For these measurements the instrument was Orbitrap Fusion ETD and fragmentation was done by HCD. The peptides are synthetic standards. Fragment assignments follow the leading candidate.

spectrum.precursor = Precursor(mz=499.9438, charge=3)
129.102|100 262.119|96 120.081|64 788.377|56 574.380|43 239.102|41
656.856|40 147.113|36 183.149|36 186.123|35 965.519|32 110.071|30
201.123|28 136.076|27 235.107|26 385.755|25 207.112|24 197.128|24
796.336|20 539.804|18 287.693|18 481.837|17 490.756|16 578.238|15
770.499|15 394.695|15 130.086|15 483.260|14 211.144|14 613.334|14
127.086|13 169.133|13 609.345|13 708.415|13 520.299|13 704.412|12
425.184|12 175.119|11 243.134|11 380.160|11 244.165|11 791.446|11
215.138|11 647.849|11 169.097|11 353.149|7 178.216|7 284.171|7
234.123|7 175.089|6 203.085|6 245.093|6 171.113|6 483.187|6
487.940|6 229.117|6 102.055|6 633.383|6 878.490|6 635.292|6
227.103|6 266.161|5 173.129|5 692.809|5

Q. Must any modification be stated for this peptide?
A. Nope.

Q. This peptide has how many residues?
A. The peptide is 14 residues long.

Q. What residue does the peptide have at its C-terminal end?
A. It is lysine (K).

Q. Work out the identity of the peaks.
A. 147.113 y1 +K; 284.171 y2 +H; 520.299 y4 +HV; 633.383 y5 +L; 704.412 y6 +A; 791.446 y7 +S; 878.490 y8 +S; 965.519 y9 +S; 483.260 y9(2+); 539.804 y10(2+) +L; 613.334 y11(2+) +F; 656.856 y12(2+) +S; 186.123 b2 +GK; 129.102 y1-H2O; 130.086 y1-NH3; 266.161 y2-H2O; 647.849 y12-H2O(2+); 169.097 b2-NH3; 110.071 imm(H); 120.081 imm(F)

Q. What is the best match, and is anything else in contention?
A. GKSFLSSSALHVHK
Estimated confidence: secure, 99%

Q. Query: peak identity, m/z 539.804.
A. At m/z 539.804 the ion is y10(2+), which denotes the last 10 residues (LSSSALHVHK), charge 2+.